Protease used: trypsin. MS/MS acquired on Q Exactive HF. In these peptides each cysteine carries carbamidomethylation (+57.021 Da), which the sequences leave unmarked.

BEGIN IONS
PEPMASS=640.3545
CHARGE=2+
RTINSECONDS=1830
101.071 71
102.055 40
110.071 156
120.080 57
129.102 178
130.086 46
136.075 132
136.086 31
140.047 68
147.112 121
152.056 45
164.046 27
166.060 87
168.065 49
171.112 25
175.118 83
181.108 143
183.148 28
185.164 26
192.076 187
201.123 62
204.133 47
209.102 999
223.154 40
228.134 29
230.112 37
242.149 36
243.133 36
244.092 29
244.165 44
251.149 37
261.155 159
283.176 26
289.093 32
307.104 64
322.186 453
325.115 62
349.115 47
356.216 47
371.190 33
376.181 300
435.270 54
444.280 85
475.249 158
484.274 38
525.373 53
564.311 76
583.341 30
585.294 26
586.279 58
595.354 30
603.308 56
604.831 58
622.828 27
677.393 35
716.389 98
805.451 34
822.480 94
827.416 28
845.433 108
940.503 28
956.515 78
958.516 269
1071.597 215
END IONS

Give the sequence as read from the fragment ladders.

For precursor m/z 640.3545 and charge 2+: neutral mass 1278.694 Da.

The y ions, taken from the C-terminus, build up from water plus a proton (19.018):
y1 147.112: +128.094 = K
y2 204.133: +57.021 = G
y3 261.155: +57.022 = G
y4 376.181: +115.026 = maybe D
y5 475.249: +99.068 = V
y6 603.308: +128.059 = Q
y7 716.389: +113.081 = L/I
y8 845.433: +129.044 = E
y9 958.516: +113.083 = L/I
y10 1071.597: +113.081 = L/I
Taking the last y ion from MH+ leaves 208.10 = a gap that fits A + H (order open)

b series | from N-terminus | start H+ (1.007):
b2 209.102: +208.095 = a gap that fits A + H (order open)
b3 322.186: +113.084 = L/I
b4 435.270: +113.084 = L/I
b5 564.311: +129.041 = E
b6 677.393: +113.082 = L/I
b7 805.451: +128.058 = Q

Together the steps give {208.095}LLELQV{115.026}GGK, with each open stretch written as its mass. I and L are not distinguished.

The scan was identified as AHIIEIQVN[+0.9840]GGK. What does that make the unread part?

208.095: AH, 208.096 by calculation
115.026: N[+0.9840], 115.027 by calculation
Total: 1278.693 Da calculated, 1278.694 Da from the precursor.

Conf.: 99%
Annotation:
101.071: immonium Q
102.055: immonium E
110.071: immonium H
129.102: y(1)-H2O
130.086: y(1)-NH3
147.112: y(1)
181.108: a(2)
204.133: y(2)
209.102: b(2)
223.154: internal HI-CO
228.134: internal QV
242.149: internal IQ
243.133: internal IE
251.149: internal HI
261.155: y(3)
322.186: b(3)
356.216: internal IIE
371.190: internal EIQ
376.181: y(4)
435.270: b(4)
475.249: y(5)
484.274: internal IEIQ
564.311: b(5)
586.279: y(6)-NH3
603.308: y(6)
604.831: y(11)++
677.393: b(6)
716.389: y(7)
805.451: b(7)
827.416: y(8)-H2O
845.433: y(8)
940.503: y(9)-H2O
958.516: y(9)
1071.597: y(10)